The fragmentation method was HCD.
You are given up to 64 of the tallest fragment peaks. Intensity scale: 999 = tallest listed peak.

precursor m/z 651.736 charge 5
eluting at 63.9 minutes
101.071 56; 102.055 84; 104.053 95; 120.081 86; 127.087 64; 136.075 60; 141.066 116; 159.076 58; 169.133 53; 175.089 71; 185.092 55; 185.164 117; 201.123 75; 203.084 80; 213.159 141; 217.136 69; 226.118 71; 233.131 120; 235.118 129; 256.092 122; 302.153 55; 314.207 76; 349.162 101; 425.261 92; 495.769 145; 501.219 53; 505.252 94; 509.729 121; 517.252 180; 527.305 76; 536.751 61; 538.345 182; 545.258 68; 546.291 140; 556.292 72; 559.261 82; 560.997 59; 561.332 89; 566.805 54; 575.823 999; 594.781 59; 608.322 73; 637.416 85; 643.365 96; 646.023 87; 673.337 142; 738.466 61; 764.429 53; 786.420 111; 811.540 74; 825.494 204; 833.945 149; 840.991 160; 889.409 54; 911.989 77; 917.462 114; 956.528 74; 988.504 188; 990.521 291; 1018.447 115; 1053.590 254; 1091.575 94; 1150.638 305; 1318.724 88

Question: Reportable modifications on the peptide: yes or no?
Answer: Yes - deamidation on Q7.

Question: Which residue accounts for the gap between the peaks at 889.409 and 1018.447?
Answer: The residue matching the gap of 129.038 is glutamate (E), residue mass 129.043.

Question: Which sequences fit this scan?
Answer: EMLKEEQ(deam)EVAMLGVPHNPAPPMSTVIHIR
Estimated probability: 95%
Not ruled out: EMLKEEQEVAMLGVPHNPAPPMSTVIHIR at M+1, 5%

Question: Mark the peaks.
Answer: 102.055: a1, 104.053: immonium M, 175.089: int(AM-CO), 185.164: int(VI-CO), 201.123: int(TV), 203.084: int(AM), 213.159: int(VI), 235.118: int(PH), 302.153: int(VAM), 314.207: int(TVI), 349.162: int(PHN), 425.261: y3, 501.219: b8-NH3++, 509.729: b8++, 517.252: int(PHNPA), 527.305: y9++, 538.345: y4, 556.292: y15+++, 559.261: b9++, 575.823: y10++, 594.781: b10++, 608.322: y17+++, 637.416: y5, 646.023: y18+++, 738.466: y6, 825.494: y7, 833.945: y15++, 889.409: b7, 911.989: y17++, 956.528: y8, 1018.447: b8, 1053.590: y9, 1150.638: y10, 1318.724: y12